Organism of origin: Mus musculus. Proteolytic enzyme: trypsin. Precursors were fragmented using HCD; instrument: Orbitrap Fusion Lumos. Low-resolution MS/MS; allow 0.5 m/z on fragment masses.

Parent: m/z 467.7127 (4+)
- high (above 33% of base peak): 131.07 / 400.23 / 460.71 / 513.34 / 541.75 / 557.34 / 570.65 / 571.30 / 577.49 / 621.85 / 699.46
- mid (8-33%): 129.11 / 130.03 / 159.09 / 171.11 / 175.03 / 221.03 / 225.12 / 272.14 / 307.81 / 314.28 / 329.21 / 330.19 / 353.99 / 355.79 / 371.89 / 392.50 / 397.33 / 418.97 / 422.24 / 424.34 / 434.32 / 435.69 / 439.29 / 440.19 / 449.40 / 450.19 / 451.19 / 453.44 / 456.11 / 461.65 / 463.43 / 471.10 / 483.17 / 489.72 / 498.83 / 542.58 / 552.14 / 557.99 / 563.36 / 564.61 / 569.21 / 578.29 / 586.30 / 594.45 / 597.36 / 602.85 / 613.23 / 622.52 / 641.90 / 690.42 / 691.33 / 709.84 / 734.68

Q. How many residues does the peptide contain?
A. 20 residues in total.

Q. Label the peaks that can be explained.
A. 175.03 -> y1, 272.14 -> y2, 329.21 -> y3, 400.23 -> y4, 586.30 -> y6, 571.30 -> y19^3, 513.34 -> b11^2, 541.75 -> b12^2, 577.49 -> b13^2, 641.90 -> b14^2, 699.46 -> b15^2, 129.11 -> a1, 463.43 -> precursor-H2O^4

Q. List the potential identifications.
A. {"RSAGDASHEGGGAEDAAGPR": "confident, 99%"}

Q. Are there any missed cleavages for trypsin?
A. 1, C-terminal to R1.